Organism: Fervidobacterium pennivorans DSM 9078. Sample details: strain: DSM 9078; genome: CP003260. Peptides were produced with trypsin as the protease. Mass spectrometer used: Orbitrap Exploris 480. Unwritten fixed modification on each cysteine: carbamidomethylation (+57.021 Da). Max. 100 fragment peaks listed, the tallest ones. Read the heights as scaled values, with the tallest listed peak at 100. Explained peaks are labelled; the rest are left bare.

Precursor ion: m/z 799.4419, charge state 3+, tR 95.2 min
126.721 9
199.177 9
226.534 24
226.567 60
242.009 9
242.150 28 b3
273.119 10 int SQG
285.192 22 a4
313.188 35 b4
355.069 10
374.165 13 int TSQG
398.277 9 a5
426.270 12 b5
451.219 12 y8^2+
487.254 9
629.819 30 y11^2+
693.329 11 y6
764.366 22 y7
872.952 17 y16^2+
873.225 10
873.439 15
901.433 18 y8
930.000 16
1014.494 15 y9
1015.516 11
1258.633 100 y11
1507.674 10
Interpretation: LAGAILLTSQGIPFLHAGQDFAR (0.90)
Mods: none
Elemental formula: C110H174N30O30
Share of listed intensity explained: 65%
Bond coverage: 9 of 22
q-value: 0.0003
Source protein: pullulanase (Ferpe_1793, H9UEA3)
Protein positions: 690-712
Observed mass: 2395.304 Da